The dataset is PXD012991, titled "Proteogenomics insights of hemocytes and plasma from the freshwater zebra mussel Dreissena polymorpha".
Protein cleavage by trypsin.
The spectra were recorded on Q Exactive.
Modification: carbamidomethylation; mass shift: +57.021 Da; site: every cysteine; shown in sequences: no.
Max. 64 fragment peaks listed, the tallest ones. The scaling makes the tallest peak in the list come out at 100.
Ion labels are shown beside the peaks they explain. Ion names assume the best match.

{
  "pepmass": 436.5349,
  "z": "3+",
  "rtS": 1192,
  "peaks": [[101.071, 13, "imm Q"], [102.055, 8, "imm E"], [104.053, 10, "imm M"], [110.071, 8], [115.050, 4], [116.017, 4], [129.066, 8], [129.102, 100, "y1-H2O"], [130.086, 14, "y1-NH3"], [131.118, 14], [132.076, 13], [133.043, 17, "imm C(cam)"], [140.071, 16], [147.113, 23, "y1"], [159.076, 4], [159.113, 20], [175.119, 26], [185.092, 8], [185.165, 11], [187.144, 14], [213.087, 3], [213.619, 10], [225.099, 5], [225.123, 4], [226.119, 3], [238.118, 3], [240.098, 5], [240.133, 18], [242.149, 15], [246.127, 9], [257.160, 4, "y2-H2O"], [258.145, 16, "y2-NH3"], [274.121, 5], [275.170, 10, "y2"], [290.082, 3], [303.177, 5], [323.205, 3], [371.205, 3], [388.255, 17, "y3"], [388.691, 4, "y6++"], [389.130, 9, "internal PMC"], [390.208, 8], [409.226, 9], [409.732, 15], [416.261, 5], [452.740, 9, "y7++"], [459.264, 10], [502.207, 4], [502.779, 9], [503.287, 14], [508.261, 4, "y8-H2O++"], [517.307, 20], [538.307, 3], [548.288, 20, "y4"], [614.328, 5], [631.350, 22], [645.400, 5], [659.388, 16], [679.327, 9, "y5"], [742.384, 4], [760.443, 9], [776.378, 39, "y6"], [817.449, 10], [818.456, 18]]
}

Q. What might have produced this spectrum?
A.
* NCEKPMCLQK: high
Apparently also in the isolation window: ETASVGDKTIQR [z=3] - y1 175.119, y2 303.177, y3 416.261, y4 517.307, y5 645.400, y7 817.449